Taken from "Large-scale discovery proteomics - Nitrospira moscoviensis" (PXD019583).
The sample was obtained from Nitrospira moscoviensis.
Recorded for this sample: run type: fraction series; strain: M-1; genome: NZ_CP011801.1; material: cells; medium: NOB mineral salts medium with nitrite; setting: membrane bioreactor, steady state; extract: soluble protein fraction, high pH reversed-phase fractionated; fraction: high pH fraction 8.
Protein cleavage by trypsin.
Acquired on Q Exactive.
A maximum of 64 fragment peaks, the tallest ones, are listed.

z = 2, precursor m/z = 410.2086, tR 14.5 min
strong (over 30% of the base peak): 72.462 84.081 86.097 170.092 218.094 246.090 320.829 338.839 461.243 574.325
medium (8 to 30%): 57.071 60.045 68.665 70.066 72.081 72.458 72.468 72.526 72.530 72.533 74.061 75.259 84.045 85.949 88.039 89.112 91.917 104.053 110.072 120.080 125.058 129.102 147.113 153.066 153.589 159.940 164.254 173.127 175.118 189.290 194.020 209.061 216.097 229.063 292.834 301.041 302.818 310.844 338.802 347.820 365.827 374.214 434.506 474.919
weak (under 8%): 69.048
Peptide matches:
* NMISGAAR [0.98]
Molecular formula: C32H58N12O11S
Calculated monoisotopic mass: 818.4069 Da
Error: -5.1 ppm
Intensity explained: 32%
Backbone bonds with an ion: 4 of 7
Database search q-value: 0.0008
From protein: sulfate adenylyltransferase (cysNC, A0A0K2G723)
Organism: Nitrospira moscoviensis
Order not shown by the fragments: N1-M2, G5-A7
Identified fragments: 175.118 y1+, 374.214 y4+, 461.243 y5+, 574.325 y6+, 246.090 b2+, 229.063 b2-NH3+, 218.094 a2+, 216.097 internal-SGA, 60.045 Imm-S, 86.097 Imm-L/I, 104.053 Imm-M